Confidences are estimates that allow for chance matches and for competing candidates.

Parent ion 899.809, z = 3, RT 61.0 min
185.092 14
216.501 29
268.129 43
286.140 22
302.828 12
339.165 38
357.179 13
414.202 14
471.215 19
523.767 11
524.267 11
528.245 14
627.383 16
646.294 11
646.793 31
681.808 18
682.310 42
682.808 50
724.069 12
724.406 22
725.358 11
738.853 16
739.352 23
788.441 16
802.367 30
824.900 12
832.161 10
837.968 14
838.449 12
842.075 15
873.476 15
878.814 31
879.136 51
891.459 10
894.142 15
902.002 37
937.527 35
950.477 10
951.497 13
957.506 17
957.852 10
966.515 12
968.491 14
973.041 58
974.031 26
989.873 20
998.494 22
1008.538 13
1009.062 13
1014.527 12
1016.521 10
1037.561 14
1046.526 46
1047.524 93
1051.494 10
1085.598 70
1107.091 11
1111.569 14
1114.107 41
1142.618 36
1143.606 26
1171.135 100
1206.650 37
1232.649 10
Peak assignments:
724.406 → y_15++
788.441 → y_17++
837.968 → y_18++
873.476 → y_19++
902.002 → y_20++
937.527 → y_21++
973.041 → y_22++
1085.598 → y_25++
1114.107 → y_26++
1142.618 → y_27++
1171.135 → y_28++
1206.650 → y_29++
838.449 → y_30+++
185.092 → b_2+
286.140 → b_3+
357.179 → b_4+
414.202 → b_5+
471.215 → b_6+
528.245 → b_7+
682.310 → b_9+
268.129 → b_3-H2O+
339.165 → b_4-H2O+
894.142 → precursor-NH3+++
Peptide: (+42.01)-AATAGGGPGAAAGAVGAGGAAAASGLAVYRRK
Match probability: 90%
Modified residues: acetylation on the N-terminus
Molecular formula: C114H189N39O37
Calculated mass: 2696.4107 Da
Share of listed intensity explained: 47%
Protein: SWI/SNF complex subunit SMARCC1 (Smarcc1, P97496)
Location: 2-33
Order not shown by the fragments: A1-A2, P8-G9, G16-A17, G18-K32

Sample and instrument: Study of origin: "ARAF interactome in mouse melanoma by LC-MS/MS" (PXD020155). organism=Mus musculus. Experimental condition: strain: NRAS-mutated mouse melanoma cells; material: cultured melanoma cells; medium: HAM F-12 with 10% fetal bovine serum; extract: anti-ARAF immunoprecipitation, on-bead tryptic digest. Proteins were cut into peptides with trypsin. MS/MS on Q Exactive HF-X, fragmentation by HCD.